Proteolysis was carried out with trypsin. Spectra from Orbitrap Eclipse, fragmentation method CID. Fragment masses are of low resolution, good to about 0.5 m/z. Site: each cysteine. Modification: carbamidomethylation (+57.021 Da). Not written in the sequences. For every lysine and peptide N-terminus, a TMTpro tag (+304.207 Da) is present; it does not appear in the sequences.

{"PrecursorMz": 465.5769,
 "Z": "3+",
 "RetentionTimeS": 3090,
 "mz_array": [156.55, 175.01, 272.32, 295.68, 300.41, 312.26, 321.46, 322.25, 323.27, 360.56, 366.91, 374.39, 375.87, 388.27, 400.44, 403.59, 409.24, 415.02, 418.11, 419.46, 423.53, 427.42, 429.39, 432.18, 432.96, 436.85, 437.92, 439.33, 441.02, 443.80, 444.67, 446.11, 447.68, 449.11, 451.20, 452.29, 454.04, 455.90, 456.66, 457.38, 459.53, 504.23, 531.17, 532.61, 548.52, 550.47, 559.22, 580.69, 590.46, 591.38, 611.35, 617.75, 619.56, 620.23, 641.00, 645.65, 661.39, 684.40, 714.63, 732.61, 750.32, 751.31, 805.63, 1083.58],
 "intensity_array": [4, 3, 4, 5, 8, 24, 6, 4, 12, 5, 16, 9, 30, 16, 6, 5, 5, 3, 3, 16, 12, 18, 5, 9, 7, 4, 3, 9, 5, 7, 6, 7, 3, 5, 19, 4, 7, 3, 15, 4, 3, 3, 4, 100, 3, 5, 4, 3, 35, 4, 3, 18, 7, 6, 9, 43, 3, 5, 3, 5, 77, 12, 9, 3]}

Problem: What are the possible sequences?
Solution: NLLCYDHR - 99%

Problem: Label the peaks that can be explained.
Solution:
* 312.26 = y2
* 366.91 = y5-H2O++
* 375.87 = y5++
* 403.59 = b4++
* 419.46 = b1
* 423.53 = y6-H2O++
* 427.42 = y3
* 432.18 = y6++
* 532.61 = b2
* 590.46 = y4
* 591.38 = y4 iso1
* 617.75 = a3
* 645.65 = b3
* 750.32 = y5
* 751.31 = y5 iso1
* 805.63 = b4

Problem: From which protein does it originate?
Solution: Kelch-like protein 36 (Klhl36, Q8R124), residues 460 to 467.

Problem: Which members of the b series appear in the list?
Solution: b1, b2, b3 and b4.

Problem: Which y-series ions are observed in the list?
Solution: y2, y3, y4, y5 and y6.